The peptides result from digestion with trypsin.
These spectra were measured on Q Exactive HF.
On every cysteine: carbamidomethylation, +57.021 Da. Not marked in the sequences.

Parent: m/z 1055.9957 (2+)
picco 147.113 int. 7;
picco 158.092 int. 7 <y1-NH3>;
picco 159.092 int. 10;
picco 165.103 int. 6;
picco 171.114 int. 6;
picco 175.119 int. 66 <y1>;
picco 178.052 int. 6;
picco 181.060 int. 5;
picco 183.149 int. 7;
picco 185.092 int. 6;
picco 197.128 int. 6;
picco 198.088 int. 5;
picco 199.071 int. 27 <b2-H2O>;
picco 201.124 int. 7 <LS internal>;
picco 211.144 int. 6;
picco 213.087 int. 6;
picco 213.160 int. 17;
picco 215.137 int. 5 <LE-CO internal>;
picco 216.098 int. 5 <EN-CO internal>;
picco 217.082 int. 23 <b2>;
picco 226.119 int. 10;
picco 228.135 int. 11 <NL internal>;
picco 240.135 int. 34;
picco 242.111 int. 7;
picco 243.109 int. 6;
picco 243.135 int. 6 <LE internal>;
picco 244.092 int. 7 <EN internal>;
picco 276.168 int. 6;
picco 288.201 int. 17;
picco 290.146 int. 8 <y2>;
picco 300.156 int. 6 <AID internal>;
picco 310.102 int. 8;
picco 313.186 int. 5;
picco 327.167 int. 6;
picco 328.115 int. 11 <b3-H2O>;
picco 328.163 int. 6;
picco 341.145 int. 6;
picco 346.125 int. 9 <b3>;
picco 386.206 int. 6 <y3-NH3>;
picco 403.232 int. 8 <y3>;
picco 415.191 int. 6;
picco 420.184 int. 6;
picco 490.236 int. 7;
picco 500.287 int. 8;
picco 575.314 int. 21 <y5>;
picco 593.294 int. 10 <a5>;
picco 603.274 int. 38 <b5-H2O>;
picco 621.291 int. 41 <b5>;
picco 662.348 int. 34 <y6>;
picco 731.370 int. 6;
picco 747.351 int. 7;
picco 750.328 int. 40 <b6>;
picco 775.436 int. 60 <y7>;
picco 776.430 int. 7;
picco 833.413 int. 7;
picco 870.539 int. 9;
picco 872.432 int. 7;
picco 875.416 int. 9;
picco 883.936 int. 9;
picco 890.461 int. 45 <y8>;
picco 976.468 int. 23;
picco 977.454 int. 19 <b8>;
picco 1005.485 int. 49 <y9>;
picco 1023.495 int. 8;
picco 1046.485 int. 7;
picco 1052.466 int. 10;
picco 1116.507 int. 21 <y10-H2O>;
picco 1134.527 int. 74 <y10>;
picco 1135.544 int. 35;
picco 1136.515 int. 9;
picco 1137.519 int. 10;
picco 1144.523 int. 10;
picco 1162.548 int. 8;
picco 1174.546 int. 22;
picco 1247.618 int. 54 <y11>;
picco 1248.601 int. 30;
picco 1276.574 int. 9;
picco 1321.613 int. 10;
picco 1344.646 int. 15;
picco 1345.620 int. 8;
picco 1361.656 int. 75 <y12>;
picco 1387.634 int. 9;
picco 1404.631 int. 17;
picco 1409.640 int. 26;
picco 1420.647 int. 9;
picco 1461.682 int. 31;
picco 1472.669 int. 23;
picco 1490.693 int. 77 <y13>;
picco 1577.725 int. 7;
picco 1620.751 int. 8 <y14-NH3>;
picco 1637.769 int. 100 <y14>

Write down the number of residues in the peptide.
Its length is 18 residues.

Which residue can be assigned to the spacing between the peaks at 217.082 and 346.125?
The spacing comes out at 129.043. That corresponds to glutamate (E), residue mass 129.043.

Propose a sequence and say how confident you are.
[Acetyl]-SSEKFENLEDDLSTAIDR
Certainty: almost certain, 99%
Close rivals: nothing close

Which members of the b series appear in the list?
b2, b3, b5, b6 and b8.

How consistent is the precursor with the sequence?
The expected m/z is 1055.9924, making the error +3.1 ppm.

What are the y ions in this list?
y1, y2, y3, y5, y6, y7, y8, y9, y10, y11, y12, y13 and y14.

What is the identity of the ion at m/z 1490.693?
m/z 1490.693 is due to y13, that is, the last 13 residues (ENLEDDLSTAIDR), charge 1+.